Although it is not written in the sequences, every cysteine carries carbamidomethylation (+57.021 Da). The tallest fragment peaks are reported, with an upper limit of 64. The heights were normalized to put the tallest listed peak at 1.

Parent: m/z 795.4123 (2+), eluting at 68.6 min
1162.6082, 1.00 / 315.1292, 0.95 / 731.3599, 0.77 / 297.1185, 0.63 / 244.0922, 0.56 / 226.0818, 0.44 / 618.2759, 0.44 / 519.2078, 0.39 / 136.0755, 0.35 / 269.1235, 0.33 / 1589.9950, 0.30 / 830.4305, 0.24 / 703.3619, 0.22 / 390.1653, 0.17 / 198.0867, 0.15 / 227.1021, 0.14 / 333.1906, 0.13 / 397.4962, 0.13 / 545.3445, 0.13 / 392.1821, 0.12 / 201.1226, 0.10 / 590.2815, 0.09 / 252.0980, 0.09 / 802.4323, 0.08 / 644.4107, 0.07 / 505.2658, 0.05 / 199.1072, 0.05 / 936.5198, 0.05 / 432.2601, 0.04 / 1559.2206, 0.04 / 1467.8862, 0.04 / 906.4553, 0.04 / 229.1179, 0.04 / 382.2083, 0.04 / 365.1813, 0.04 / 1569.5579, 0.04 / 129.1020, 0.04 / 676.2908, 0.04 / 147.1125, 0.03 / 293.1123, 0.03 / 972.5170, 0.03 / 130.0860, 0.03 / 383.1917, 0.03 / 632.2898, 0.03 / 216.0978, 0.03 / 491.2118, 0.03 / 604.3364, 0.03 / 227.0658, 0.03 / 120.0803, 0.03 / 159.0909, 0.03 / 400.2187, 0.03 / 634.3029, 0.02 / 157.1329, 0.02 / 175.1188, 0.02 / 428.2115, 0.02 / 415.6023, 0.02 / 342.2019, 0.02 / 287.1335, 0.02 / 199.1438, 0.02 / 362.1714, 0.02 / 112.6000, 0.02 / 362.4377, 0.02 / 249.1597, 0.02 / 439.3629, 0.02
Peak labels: 129.10 -> y1-H2O, 130.09 -> y1-NH3, 136.08 -> immonium Y, 147.11 -> y1, 159.09 -> immonium W, 199.11 -> int. PE-CO, 201.12 -> int. EV-CO, 216.10 -> a2, 226.08 -> b2-H2O, 227.07 -> b2-NH3, 227.10 -> int. PE, 229.12 -> int. EV, 244.09 -> b2, 287.13 -> a3, 293.11 -> int. EY, 297.12 -> b3-H2O, 315.13 -> b3, 333.19 -> y2, 342.20 -> int. EVL, 390.17 -> int. PEY, 392.18 -> int. YEV, 400.22 -> a4, 428.21 -> b4, 432.26 -> y3, 505.27 -> int. YEVL, 519.21 -> int. PEYE, 545.34 -> y4, 618.28 -> int. PEYEV, 644.41 -> y5, 731.36 -> int. PEYEVL, 936.52 -> y7, 1162.61 -> y9
Interpretation: ENAIPEYEVLVWK, probability 99%
Mods: none; Elemental formula: C75H112N16O22; Cleavages seen: 9 of 12; Source protein: DUF3421 domain-containing protein (G4LX94); Position in protein: 142-154; Species: Schistosoma mansoni; Neutral mass: 1588.810 Da; Order not fixed by the main ion series: E1-N2, P5-E6, Y7-E8

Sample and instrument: The sample is from Schistosoma mansoni. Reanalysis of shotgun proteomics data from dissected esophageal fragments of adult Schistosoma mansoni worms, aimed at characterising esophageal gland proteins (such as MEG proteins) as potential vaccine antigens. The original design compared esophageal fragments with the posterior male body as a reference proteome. Digestion protease: trypsin. Spectrometer: Q Exactive HF.